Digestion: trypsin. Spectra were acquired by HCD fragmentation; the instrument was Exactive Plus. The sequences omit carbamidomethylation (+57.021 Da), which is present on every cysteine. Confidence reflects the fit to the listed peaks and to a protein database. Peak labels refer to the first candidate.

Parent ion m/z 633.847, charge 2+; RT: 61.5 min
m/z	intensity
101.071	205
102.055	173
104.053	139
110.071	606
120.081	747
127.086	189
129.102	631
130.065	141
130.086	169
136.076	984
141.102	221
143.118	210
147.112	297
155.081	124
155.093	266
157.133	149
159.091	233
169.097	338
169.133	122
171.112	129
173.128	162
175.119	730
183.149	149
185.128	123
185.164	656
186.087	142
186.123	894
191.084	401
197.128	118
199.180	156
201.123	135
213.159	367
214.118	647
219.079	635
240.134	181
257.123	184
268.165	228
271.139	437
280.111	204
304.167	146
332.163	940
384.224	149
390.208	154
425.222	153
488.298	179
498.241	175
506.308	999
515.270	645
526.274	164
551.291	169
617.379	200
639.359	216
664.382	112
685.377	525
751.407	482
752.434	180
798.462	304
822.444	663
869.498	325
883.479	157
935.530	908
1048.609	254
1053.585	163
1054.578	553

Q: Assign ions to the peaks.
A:
* 104.053 = Imm-M
* 120.081 = Imm-F
* 155.081 = b2-CH4SO+
* 175.119 = y1+
* 191.084 = a2+
* 219.079 = b2+
* 268.165 = b3-CH4SO+
* 304.167 = a3+
* 332.163 = b3+
* 551.291 = y5+
* 664.382 = y6+
* 751.407 = y7+
* 822.444 = y8+
* 935.530 = y9+
* 1048.609 = y10+

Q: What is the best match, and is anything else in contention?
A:
- M(+15.99)AILASIAFGTR (0.99)
Looks chimeric with: IVGQALGIPWGR, charge 2, m/z 633.87; its peaks: b2+ 213.159, y4+ 515.270, y6+ 685.377, y7+ 798.462, y8+ 869.498, y10+ 1054.578